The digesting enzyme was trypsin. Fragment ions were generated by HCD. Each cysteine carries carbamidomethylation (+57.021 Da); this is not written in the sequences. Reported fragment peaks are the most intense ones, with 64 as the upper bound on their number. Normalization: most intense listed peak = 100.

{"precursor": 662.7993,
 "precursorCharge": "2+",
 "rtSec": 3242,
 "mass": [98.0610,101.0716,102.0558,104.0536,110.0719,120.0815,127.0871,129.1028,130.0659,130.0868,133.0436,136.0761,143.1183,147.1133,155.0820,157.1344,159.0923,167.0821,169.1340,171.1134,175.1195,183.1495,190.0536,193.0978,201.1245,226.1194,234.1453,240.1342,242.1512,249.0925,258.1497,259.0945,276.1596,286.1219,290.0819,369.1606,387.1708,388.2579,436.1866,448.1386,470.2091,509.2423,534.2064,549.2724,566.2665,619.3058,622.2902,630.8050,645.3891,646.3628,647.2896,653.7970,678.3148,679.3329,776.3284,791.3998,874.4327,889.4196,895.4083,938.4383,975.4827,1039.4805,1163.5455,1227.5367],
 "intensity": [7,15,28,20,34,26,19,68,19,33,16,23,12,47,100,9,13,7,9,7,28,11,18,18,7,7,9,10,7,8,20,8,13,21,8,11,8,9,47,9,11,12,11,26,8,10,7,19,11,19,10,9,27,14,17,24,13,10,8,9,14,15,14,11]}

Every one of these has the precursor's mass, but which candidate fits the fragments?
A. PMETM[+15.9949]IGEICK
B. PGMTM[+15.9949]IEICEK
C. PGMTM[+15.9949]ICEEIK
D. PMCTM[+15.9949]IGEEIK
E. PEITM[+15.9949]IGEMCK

B fits best.

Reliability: near certain, 99%
Labelled peaks: y1 +K (147.1133) | y2 +E (276.1596) | y3 +C (436.1866) | y4 +I (549.2724) | y5 +E (678.3148) | y6 +I (791.3998) | y7 +M[+15.9949] (938.4383) | y8 +T (1039.4805) | y10 +GM (1227.5367) | b2 +PG (155.0820) | b3 +M (286.1219) | b4 +T (387.1708) | b5 +M[+15.9949] (534.2064) | b6 +I (647.2896) | b7 +E (776.3284) | b8 +I (889.4196) | y1-H2O (129.1028) | y1-NH3 (130.0868) | y7-CH4SO (874.4327) | y8-CH4SO (975.4827) | y10-CH4SO (1163.5455) | b4-H2O (369.1606) | b5-CH4SO (470.2091) | a2 (127.0871) | prec-CH4SO++ (630.8050) | prec-H2O++ (653.7970) | int(TM[+15.9949]) (249.0925) | int(CE) (290.0819) | E immonium (102.0558) | M immonium (104.0536) | C(cam) immonium (133.0436)